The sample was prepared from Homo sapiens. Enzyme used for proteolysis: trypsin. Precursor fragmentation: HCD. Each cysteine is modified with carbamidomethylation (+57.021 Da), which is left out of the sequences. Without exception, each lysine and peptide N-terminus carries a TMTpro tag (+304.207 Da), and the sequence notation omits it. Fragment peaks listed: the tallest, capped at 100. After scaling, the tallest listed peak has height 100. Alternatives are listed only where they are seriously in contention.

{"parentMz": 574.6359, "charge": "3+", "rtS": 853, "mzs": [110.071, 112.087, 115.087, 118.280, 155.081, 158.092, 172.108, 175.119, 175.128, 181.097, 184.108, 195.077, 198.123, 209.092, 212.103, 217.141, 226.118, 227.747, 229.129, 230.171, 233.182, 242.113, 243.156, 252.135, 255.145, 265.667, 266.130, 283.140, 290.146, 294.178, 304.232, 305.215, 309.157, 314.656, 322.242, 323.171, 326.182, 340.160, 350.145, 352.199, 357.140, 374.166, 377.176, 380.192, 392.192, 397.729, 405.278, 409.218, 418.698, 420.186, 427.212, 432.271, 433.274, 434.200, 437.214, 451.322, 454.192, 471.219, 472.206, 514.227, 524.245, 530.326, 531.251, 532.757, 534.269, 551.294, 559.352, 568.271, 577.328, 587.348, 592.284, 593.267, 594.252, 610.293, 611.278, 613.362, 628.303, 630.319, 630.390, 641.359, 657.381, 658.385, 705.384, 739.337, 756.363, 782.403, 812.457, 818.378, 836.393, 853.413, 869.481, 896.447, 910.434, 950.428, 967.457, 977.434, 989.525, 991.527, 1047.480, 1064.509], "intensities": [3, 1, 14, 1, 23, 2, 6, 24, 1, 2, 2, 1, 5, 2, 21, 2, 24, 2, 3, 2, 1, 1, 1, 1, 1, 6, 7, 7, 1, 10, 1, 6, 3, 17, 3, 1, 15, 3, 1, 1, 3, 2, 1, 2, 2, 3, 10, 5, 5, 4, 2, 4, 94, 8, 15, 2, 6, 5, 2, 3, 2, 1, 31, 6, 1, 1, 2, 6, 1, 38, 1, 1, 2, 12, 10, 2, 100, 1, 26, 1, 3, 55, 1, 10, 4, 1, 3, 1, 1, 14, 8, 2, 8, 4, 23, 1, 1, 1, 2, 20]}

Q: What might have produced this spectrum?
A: QPGAPGGPQPPGSDR
Confidence in the match: very strong, 99%
Other possibilities: none

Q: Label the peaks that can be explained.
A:
ion	m/z
y6	628.303
b1	433.274
b4	658.385
b3	587.348
y5	531.251
a4	630.390
int(PQ)	226.118
y1	175.119
y10	967.457
int(PG)	155.081
int(PGG)	212.103
y11	1064.509
y6^2	314.656
int(PGGPQ)	437.214
y8	853.413
y6-18	610.293
a1	405.278
y6-17	611.278
y7-17	739.337
y9	910.434
b7	869.481
y4	434.200
int(GPQ)	283.140
y5^2	266.130
int(PPGSD)	454.192
y11^2	532.757
whole tag	305.215
int(PQ-28)	198.123
y8-17^2	418.698
y7	756.363
y10-17	950.428
y5-17	514.227
int(GGPQ)	340.160
b6	812.457
int(PGGP)	309.157
int(PGSD)	357.140
int(GPQP)	380.192
y1-17	158.092
y8^2	427.212
y4-17^2	209.092
a3	559.352
y11-17^2	524.245
y11-17	1047.480
imm. R-17	112.087
b2	530.326
y8-17	836.393
int(PGGPQP)	534.269
y3	377.176
y2	290.146
int(PGS)	242.113
int(PPG)	252.135
int(PQP)	323.171
b4-17	641.359

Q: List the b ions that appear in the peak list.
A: b1, b2, b3, b4, b6 and b7.

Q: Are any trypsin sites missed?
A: It has none.